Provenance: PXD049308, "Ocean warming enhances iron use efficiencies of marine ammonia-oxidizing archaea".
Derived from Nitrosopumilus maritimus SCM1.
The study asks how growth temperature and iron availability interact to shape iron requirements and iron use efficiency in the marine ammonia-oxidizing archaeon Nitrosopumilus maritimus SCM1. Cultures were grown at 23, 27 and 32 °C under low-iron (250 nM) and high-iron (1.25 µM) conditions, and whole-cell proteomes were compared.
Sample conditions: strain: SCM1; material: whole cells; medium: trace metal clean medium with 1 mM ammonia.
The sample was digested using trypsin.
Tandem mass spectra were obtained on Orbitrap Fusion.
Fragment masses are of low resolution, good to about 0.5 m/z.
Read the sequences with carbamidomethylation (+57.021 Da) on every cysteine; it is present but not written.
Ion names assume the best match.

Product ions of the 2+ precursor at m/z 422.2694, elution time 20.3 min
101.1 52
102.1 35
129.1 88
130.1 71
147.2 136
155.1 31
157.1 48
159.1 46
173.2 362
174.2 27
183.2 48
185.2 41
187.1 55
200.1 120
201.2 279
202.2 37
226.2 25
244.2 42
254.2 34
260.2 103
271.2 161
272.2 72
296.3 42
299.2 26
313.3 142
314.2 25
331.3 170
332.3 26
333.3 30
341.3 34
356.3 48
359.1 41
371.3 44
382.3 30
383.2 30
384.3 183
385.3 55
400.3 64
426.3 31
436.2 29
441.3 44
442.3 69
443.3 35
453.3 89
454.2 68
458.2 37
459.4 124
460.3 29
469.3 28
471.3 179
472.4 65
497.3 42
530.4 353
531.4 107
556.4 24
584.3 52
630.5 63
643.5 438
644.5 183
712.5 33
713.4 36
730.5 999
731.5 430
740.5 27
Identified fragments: {"147.2": "y1", "260.2": "y2", "331.3": "y3", "459.4": "y4", "530.4": "y5", "643.5": "y6", "730.5": "y7", "201.2": "b2", "584.3": "b6", "129.1": "y1-H2O", "313.3": "y3-H2O", "442.3": "y4-NH3", "712.5": "y7-H2O", "713.4": "y7-NH3", "183.2": "b2-H2O", "296.3": "b3-H2O", "173.2": "a2", "556.4": "a6", "460.3": "y4 M+1", "531.4": "y5 M+1", "644.5": "y6 M+1", "731.5": "y7 M+1"}
Ranking:
1. ISLAQAIK (99%)
Chemical formula: C38H70N10O11
Calculated mass: 842.5226 Da
Precursor error: +2.0 ppm
Share of listed intensity explained: 65%
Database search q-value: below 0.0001
Order not shown by the fragments: none